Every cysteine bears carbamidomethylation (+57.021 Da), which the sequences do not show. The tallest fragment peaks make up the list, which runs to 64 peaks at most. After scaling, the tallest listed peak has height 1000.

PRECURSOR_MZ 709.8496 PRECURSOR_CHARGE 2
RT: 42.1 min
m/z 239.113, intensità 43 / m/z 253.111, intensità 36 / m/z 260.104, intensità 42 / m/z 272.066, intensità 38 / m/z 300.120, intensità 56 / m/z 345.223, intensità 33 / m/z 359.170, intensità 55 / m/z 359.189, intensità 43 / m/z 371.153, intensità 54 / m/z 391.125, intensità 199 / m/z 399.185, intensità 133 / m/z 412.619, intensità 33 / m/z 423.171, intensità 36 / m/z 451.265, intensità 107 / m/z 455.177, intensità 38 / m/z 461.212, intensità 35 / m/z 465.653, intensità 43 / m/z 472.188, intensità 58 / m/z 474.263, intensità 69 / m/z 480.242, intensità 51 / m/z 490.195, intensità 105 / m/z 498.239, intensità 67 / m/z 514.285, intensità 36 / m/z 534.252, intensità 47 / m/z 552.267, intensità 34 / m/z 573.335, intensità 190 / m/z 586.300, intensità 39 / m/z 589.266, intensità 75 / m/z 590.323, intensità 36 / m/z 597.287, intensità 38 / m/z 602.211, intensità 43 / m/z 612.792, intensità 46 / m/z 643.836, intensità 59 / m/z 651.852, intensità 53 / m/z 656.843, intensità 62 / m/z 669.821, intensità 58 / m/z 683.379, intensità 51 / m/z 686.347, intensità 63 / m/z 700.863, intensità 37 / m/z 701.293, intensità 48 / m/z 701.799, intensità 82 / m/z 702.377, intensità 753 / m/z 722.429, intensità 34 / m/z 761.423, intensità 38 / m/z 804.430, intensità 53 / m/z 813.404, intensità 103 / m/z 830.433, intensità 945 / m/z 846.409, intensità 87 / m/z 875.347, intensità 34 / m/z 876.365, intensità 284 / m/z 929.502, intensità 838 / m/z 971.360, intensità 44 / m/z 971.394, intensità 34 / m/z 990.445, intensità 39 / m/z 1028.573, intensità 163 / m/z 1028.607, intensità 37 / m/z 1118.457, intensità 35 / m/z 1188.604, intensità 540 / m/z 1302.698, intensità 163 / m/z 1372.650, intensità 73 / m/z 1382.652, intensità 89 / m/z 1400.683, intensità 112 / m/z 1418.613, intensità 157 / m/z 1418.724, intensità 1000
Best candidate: TECVVQEVEVAR 0.99
Mods: only the fixed ones; Error: -1.7 ppm; Bonds covered: 8 of 11; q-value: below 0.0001
Labelled peaks:
260.104  int CV
345.223  y3
391.125  b3
472.188  b4-H2O
474.263  y4
490.195  b4
573.335  y5
589.266  b5
702.377  y6
813.404  y7-NH3
830.433  y7
929.502  y8
1028.573  y9
1188.604  y10

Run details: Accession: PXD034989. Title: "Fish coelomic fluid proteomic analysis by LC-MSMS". The peptides come from proteins digested with trypsin. Spectrometer: timsTOF Pro.